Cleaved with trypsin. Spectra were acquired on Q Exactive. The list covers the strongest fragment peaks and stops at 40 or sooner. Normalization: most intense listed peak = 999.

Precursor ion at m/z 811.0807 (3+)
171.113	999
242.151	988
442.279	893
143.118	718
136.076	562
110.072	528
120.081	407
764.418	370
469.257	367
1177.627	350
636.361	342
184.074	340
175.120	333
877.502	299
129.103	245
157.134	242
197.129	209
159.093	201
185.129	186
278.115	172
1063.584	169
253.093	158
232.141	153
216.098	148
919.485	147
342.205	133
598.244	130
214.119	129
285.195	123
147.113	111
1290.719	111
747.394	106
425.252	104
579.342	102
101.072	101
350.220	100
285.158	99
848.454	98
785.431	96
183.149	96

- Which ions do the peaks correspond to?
  imm Q = 101.072; imm H = 110.072; imm Y = 136.076; a2+ = 143.118; int(AL-CO) = 157.134; imm W = 159.093; b2+ = 171.113; y1+ = 175.120; int(AL) = 185.129; int(GAS) = 216.098; y2+ = 232.141; b3+ = 242.151; int(YGG) = 278.115; y4-NH3+ = 425.252; y4+ = 442.279; y5+ = 579.342; y6+ = 636.361; y7-NH3+ = 747.394; y7+ = 764.418; y8+ = 877.502; y9+ = 1063.584; y10+ = 1177.627; y11+ = 1290.719

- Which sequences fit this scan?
  * AVALGASYGGYMINWIQGHPLGR: very high